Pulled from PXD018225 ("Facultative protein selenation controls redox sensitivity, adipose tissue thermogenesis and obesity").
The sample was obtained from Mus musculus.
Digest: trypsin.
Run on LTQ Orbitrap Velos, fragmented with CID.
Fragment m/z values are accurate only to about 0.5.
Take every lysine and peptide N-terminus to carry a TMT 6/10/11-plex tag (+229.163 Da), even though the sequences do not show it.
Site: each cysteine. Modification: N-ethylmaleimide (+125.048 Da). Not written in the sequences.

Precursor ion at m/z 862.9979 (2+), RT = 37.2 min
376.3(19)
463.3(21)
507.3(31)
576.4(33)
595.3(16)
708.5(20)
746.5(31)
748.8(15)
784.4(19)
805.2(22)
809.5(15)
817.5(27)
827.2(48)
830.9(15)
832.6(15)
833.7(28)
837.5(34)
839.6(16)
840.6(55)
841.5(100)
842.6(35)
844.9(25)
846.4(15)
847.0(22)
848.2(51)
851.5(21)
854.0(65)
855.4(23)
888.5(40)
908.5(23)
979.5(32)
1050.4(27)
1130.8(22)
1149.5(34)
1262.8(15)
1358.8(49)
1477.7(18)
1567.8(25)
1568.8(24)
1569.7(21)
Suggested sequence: HCLEAAAVLSK [99%]
Modified residues: only the fixed ones | Precursor error: +6.7 ppm | Backbone bonds with an ion: 10 of 10 | Observed mass: 1723.981 Da | Peptide ends: one end was not made by the enzyme | Order not shown by the fragments: none
Fragment ions: 376.3 y(1) | 463.3 y(2) | 576.4 y(3) | 595.3 b(2) | 708.5 b(3) | 746.5 y(5) | 809.5 a(4) | 817.5 y(6) | 837.5 b(4) | 854.0 parent-H2O^2+ | 888.5 y(7) | 908.5 b(5) | 979.5 b(6) | 1050.4 b(7) | 1130.8 y(9) | 1149.5 b(8) | 1262.8 b(9) | 1358.8 y(10)